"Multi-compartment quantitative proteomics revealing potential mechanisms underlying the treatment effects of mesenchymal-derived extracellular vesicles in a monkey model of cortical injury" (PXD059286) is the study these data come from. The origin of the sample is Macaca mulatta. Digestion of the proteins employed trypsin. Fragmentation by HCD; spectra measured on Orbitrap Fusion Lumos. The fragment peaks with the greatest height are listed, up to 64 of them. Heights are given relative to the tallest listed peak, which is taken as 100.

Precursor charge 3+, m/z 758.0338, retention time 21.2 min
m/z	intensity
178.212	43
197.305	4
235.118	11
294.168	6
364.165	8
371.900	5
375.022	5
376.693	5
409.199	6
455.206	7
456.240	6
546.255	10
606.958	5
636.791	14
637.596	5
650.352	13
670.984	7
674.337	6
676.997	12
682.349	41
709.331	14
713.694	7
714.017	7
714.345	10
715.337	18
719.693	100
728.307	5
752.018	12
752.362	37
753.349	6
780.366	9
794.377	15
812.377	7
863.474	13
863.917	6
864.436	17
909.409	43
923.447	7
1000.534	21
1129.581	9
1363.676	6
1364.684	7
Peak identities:
- y4, 456.240
- y6 +PP, 650.352
- y8 +GR, 863.474
- y9 +H, 1000.534
- y10 +E, 1129.581
- y12 +PH, 1363.676
- y12^2, 682.349
- y15^2 +PHE, 863.917
- y18^3 +HRH, 719.693
- b3 +DHR, 409.199
- b4 +H, 546.255
- b6 +PH, 780.366
- b7 +E, 909.409
- b7^2, 455.206
- b10^2 +PHE, 636.791
- y16-18^2, 923.447
- precursor-17^3, 752.362
- int. HP, 235.118
- int. HR, 294.168
- int. PHE, 364.165
- int. PHEHGR, 714.345
- y12 iso1, 1364.684
Sequence: DHRHPHEPHEHGRPPPPDK - 99%
PTMs: none
Calculated mass: 2271.0794 Da
Precursor mass error: +0.1 ppm
Matched intensity: 66%
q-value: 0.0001
Source protein: Histidine-rich glycoprotein (EGK_11809, G7MJ28)
Position in protein: 286-304
Species: Macaca mulatta
Neutral mass: 2271.080 Da